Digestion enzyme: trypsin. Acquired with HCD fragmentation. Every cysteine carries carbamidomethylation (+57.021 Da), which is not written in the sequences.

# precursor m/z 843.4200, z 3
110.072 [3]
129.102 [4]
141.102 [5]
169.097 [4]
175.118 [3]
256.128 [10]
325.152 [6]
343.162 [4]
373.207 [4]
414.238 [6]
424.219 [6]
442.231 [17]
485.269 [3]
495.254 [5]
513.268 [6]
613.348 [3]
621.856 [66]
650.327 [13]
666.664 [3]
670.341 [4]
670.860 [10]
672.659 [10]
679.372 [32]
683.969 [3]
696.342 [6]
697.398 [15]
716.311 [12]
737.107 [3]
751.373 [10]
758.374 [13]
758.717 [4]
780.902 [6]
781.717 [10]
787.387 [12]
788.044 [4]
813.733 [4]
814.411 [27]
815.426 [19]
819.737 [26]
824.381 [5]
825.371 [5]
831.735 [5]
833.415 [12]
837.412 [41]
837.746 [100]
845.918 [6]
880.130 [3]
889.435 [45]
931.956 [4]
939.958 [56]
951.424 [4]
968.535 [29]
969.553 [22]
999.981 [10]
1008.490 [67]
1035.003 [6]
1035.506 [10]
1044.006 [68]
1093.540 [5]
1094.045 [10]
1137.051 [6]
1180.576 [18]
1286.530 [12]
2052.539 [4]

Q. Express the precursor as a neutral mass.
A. It is 2527.238 Da, since (m/z − 1.00728) × 3 gives that value.

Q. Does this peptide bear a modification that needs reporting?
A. Yes, the peptide is modified: deamidation on N13.

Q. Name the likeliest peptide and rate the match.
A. APSSVAHTSMSDN[Deamidated]GGFKRPLAPSGR (0.90)

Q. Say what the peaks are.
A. 837.746 is precursor-NH3³⁺; 1044.006 is y20²⁺; 1008.490 is y19²⁺; 621.856 is y12²⁺; 939.958 is y18²⁺; 889.435 is y17²⁺; 837.412 is precursor-H2O³⁺; 679.372 is y13²⁺; 819.737 is y24³⁺; 1180.576 is y23²⁺; 442.231 is b5; 697.398 is y7; 758.374 is y22³⁺; 650.327 is b7; 787.387 is y23³⁺; 1286.530 is b13; 670.860 is y13-NH3²⁺; 256.128 is b3; 1035.506 is y20-NH3²⁺; 751.373 is b8; 1094.045 is y21²⁺+i; 999.981 is y19-NH3²⁺; 414.238 is a5; 513.268 is b6; 845.918 is y16²⁺; 1035.003 is y20-H2O²⁺; 325.152 is b4-H2O; 424.219 is b5-H2O; 1137.051 is y22²⁺; 495.254 is b6-H2O; 141.102 is a2; 1093.540 is y21²⁺; 169.097 is b2; 951.424 is b10-H2O; 343.162 is b4; 110.072 is Imm-H; 175.118 is y1; 613.348 is y12-NH3²⁺; 485.269 is a6